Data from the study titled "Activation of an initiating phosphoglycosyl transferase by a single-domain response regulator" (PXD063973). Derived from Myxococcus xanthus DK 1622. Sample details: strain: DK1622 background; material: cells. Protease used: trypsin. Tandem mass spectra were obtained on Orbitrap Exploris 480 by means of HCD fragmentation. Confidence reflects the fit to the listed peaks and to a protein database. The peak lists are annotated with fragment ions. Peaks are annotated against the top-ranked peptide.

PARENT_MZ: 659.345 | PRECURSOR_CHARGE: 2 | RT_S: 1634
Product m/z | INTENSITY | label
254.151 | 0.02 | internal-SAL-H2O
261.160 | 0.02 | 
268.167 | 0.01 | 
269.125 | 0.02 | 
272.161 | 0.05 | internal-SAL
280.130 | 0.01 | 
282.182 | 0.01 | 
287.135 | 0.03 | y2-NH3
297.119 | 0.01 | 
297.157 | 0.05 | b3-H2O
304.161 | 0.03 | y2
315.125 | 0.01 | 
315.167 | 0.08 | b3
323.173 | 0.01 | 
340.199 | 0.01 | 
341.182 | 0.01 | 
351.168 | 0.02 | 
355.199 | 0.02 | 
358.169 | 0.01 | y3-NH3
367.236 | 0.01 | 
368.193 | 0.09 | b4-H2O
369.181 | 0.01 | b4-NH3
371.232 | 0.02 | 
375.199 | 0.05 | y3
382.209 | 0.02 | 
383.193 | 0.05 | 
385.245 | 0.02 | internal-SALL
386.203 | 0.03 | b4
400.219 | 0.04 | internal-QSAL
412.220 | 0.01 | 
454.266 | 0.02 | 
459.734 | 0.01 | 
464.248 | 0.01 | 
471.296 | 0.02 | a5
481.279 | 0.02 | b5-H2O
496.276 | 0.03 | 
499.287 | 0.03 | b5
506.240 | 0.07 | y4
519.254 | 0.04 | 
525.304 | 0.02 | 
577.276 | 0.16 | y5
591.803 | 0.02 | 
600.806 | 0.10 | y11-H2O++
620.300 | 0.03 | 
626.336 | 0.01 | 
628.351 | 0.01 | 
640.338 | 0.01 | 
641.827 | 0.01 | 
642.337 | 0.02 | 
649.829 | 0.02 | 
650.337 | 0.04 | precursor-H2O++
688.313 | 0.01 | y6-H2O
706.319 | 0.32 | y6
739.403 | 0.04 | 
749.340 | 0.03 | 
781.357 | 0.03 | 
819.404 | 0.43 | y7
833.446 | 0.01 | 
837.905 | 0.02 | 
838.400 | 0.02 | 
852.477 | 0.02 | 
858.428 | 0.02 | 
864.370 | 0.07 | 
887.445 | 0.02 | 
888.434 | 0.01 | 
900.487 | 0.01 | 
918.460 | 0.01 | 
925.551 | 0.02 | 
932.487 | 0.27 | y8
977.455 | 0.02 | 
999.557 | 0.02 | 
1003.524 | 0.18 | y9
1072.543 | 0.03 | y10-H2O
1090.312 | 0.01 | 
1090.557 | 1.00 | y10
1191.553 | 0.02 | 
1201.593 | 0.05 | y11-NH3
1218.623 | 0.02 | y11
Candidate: VQSALLEAMAER
Assignment confidence: 99%
Bond coverage: 10 of 11; Source protein: ATPase, AAA family (MXAN_5666, Q1D0L9); Location: 126-137; Protein's organism: Myxococcus xanthus; Neutral mass: 1316.675 Da
Further peaks fit a co-eluting peptide: FLPDKAIDVIDETGSAER [z=3] - 261.160 -> b2, 519.254 -> y5, 620.300 -> y6, 749.340 -> y7, 864.370 -> y8, 900.487 -> b8, 977.455 -> y9, 999.557 -> b9, 1191.553 -> y11